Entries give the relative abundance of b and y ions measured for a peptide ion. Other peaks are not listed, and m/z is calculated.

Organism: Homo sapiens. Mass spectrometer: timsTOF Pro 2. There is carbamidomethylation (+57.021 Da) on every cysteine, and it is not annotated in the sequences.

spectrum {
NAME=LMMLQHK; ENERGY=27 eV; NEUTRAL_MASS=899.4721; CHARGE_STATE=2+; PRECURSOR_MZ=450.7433
284.172 / 523 [y2]
376.172 / 134 [b3]
412.230 / 313 [y3]
525.314 / 611 [y4]
656.355 / 1000 [y5]
787.395 / 477 [y6]
}

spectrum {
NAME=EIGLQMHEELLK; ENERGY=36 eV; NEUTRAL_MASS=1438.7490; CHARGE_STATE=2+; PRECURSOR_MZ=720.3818
260.197 / 635 [y2]
300.155 / 981 [b3]
373.281 / 471 [y3]
413.239 / 260 [b4]
502.324 / 442 [y4]
541.298 / 279 [b5]
631.366 / 1000 [y5]
672.339 / 558 [b6]
768.425 / 510 [y6]
809.397 / 106 [b7]
899.466 / 539 [y7]
938.440 / 404 [b8]
1027.524 / 96 [y8]
1067.483 / 664 [b9]
1140.608 / 740 [y9]
1180.567 / 365 [b10]
1197.630 / 231 [y10]
1293.651 / 240 [b11]
}

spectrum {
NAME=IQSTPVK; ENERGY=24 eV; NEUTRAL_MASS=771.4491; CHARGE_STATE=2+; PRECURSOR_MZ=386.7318
242.150 / 50 [b2]
246.181 / 207 [y2]
329.182 / 64 [b3]
343.234 / 344 [y3]
430.230 / 19 [b4]
444.282 / 59 [y4]
527.282 / 79 [b5]
531.314 / 1000 [y5]
626.351 / 28 [b6]
659.372 / 874 [y6]
}

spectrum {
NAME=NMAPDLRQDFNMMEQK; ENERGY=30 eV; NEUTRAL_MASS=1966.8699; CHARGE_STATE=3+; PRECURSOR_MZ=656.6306
246.091 / 253 [b2]
317.128 / 354 [b3]
404.214 / 253 [y3]
535.254 / 187 [y4]
663.800 / 303 [y10++]
666.295 / 198 [y5]
720.342 / 97 [y11++]
777.856 / 191 [y12++]
826.382 / 300 [y13++]
861.901 / 1000 [y14++]
927.406 / 43 [y7]
927.421 / 93 [y15++]
1042.433 / 179 [y8]
1188.547 / 187 [b10]
}